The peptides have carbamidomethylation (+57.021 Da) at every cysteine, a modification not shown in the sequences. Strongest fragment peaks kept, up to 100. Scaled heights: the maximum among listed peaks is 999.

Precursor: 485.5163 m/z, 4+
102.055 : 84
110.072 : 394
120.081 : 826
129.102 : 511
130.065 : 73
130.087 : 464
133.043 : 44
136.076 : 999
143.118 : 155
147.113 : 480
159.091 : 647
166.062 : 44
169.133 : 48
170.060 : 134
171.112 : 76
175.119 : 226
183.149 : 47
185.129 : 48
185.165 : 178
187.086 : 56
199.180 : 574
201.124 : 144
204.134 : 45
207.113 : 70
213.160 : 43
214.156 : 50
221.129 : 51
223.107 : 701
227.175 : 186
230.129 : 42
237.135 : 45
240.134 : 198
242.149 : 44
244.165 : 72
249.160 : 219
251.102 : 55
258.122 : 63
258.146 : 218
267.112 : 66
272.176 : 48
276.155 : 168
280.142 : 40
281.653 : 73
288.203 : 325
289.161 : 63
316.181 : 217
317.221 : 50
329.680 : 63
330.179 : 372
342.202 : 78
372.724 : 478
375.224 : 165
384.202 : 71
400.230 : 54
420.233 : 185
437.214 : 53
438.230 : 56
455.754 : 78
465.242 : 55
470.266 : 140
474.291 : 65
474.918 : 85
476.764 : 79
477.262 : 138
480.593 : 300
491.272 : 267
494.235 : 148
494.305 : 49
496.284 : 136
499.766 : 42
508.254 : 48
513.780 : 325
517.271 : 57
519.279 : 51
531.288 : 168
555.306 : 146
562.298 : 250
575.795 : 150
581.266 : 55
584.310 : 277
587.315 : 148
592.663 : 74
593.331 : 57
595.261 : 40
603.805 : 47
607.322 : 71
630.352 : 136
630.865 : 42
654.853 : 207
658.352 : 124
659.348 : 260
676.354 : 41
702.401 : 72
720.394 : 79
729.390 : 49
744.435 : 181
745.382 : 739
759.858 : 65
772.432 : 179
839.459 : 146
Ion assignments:
imm. Y	136.076
y(13)-NH3^2+	745.382
imm. W	159.091
y(1)-H2O	129.102
y(1)	147.113
y(1)-NH3	130.087
imm. H	110.072
b(5)^2+	330.179
y(10)^2+	584.310
y(9)^2+	491.272
b(5)	659.348
b(4)	562.298
a(2)	249.160
y(2)-H2O	258.146
y(7)^2+	420.233
a(6)	744.435
b(6)	772.432
y(2)	276.155
y(3)	375.224
y(10)-NH3^2+	575.795
y(7)	839.459
b(14)^3+	555.306
int LREP	496.284
imm. E	102.055
y(8)^2+	455.754
y(15)^3+	592.663
b(4)^2+	281.653
y(6)	702.401
y(4)	474.291
int WA	258.122
int HEVV	465.242
int AHEV	437.214
int WA-CO	230.129
int PLWAAH	676.354
int AAH	280.142
Putative IDs:
1. YLREPLWAAHEVVVEK (prob. 99%)
Monoisotopic mass: 1938.0363 Da; Precursor mass error: -0.1 ppm; Share of listed intensity explained: 49%; Measured neutral mass: 1938.036 Da

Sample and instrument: The origin of the sample is Mus musculus. Protease for the digest: trypsin. Spectra were recorded on Orbitrap Fusion Lumos using HCD fragmentation.